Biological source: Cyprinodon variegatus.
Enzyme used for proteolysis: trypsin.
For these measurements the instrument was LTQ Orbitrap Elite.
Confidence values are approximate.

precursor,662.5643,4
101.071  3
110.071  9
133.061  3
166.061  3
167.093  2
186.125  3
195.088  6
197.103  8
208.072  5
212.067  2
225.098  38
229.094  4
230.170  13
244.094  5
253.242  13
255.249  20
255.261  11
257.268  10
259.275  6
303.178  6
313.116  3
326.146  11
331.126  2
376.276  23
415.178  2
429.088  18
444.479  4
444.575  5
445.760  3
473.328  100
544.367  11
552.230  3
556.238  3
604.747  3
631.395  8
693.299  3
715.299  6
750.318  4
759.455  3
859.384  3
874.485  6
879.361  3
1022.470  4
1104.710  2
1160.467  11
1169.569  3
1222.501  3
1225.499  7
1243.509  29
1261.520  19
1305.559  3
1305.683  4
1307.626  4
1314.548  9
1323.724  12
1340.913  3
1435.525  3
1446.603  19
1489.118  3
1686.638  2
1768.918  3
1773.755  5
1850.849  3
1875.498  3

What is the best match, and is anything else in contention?
SHTTEHGHTDGTANNNVDQSAPK[+229.1629] (prob. 0.99)

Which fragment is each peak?
101.071 [imm. Q] | 110.071 [imm. H] | 167.093 [internal HG-28] | 195.088 [internal HG] | 197.103 [a2] | 225.098 [b2] | 229.094 [internal NN] | 230.170 [whole tag] | 244.094 [internal DQ] | 313.116 [internal DQS-18] | 326.146 [b3] | 331.126 [internal DQS] | 376.276 [y1] | 473.328 [y2] | 544.367 [y3] | 552.230 [b10^2] | 556.238 [b5] | 631.395 [y4] | 693.299 [b6] | 750.318 [b7] | 759.455 [y5] | 874.485 [y6] | 1160.467 [b11] | 1243.509 [b12-18] | 1261.520 [b12] | 1314.548 [b13-18] | 1446.603 [b14] | 1773.755 [b17]

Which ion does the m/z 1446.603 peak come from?
Identity of m/z 1446.603: b14 - the first 14 residues (SHTTEHGHTDGTAN), charge 1+.